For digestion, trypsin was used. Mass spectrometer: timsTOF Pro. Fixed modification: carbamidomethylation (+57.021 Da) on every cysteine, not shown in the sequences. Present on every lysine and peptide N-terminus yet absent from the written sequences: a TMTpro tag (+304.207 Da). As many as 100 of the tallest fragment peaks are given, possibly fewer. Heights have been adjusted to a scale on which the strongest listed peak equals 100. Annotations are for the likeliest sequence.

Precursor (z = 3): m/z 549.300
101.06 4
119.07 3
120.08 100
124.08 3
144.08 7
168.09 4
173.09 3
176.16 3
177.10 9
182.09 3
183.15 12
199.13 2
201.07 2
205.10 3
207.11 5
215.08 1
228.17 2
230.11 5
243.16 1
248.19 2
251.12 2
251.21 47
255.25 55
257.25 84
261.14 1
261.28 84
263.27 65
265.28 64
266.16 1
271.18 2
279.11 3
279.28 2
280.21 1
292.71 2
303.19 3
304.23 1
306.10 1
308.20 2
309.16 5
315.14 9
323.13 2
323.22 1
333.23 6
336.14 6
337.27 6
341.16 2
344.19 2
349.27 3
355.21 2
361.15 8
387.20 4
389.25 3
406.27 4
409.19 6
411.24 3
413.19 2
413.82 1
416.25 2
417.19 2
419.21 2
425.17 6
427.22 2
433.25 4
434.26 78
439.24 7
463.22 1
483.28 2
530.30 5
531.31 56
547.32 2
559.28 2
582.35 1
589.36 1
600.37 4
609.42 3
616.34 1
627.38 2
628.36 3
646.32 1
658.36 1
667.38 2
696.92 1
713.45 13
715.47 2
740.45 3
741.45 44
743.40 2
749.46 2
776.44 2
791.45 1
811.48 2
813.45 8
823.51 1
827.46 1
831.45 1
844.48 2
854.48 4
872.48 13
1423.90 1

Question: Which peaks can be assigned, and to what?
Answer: 230.11 y2 +PN, 434.26 b1 +E, 531.31 b2 +P, 628.36 b3 +P, 741.45 b4 +L, 872.48 b5 +M, 854.48 b5-H2O, 406.27 a1, 600.37 a3, 713.45 a4, 336.14 int(MFG), 120.08 imm F

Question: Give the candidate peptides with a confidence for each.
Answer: {"EPPLMFGVLQPN": "95%"}